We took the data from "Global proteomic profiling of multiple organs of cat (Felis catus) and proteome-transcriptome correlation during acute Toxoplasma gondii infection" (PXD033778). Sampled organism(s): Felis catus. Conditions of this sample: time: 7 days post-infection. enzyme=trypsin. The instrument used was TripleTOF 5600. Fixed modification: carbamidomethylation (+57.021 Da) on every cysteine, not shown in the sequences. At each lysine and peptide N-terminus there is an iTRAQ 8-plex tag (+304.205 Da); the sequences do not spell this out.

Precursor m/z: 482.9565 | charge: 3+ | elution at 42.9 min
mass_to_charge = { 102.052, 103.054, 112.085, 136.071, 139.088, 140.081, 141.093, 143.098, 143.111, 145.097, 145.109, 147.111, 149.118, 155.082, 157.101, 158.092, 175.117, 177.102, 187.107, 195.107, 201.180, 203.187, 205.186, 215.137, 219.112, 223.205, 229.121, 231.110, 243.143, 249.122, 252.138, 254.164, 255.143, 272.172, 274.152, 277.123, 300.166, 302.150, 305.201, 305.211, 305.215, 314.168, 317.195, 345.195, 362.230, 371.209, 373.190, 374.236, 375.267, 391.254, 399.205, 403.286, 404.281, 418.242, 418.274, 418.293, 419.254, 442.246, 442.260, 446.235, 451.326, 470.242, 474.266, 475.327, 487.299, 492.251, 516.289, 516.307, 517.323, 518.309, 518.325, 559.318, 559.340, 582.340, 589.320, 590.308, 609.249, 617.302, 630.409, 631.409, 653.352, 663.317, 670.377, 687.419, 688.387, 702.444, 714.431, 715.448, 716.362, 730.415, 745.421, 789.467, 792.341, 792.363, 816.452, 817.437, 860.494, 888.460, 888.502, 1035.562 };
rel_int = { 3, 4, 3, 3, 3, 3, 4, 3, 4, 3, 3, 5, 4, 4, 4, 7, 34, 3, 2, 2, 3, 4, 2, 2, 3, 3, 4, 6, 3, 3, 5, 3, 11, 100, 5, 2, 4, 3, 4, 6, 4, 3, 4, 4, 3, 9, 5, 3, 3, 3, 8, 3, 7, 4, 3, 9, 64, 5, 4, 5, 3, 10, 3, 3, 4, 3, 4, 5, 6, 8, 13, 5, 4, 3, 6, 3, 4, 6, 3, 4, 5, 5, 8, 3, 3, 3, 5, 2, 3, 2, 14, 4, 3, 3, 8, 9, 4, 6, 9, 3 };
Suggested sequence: VNLASVLEAAR (99%)
Modifications: only the fixed ones
Formula: C56[13C]7H111N18[15N]O19
Error: -2.2 ppm
Share of listed intensity explained: 18%
Cleavages seen: 9 of 10
Organism: Felis catus
Measured neutral mass: 1445.848 Da
Fragment annotation: 158.09 = y1-NH3, 175.12 = y1, 300.17 = y3-NH3, 305.21 = tag ion, 317.20 = y3, 404.28 = b1, 446.24 = y4, 518.33 = b2, 559.32 = y5, 631.41 = b3, 702.44 = b4, 745.42 = y7, 789.47 = b5, 816.45 = y8